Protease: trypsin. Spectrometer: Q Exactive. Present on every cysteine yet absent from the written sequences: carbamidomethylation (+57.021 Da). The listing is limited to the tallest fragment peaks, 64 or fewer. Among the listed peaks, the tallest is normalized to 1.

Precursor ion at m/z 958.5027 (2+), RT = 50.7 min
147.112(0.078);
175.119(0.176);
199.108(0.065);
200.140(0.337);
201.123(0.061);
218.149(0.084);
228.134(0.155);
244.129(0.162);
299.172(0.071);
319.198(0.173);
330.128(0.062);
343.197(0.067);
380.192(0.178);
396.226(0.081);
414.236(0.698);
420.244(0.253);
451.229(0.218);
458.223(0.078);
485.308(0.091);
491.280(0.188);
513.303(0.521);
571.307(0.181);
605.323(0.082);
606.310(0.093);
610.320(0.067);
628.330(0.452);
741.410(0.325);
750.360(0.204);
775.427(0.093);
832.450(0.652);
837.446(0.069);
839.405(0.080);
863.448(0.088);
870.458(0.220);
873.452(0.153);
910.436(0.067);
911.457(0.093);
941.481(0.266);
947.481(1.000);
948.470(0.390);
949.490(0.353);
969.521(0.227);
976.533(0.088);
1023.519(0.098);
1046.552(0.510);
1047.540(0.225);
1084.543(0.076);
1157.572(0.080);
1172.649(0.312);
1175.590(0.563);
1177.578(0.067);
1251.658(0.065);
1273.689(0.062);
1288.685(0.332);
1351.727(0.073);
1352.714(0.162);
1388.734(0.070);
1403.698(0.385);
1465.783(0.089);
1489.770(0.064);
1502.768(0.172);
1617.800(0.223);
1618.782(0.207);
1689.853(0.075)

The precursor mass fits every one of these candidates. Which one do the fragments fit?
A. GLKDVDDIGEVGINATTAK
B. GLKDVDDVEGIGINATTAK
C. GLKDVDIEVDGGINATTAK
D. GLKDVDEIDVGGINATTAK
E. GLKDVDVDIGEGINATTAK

Answer C: GLKDVDIEVDGGINATTAK.

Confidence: secure
Marked peaks: 147.112 = y1, 200.140 = y2-H2O, 201.123 = y2-NH3, 218.149 = y2, 228.134 = internal IN, 244.129 = internal KD, 299.172 = internal INA, 319.198 = y3, 330.128 = internal DVD, 343.197 = internal KDV, 396.226 = b4-H2O, 414.236 = b4, 420.244 = y4, 458.223 = internal KDVD, 485.308 = a5, 491.280 = y5, 513.303 = b5, 605.323 = y6, 610.320 = b6-H2O, 628.330 = b6, 741.410 = b7, 775.427 = y8, 832.450 = y9, 870.458 = b8, 873.452 = y17(2+), 947.481 = y10, 949.490 = prec-H2O(2+), 969.521 = b9, 1046.552 = y11, 1084.543 = b10, 1157.572 = y12-H2O, 1175.590 = y12, 1288.685 = y13, 1403.698 = y14, 1502.768 = y15, 1617.800 = y16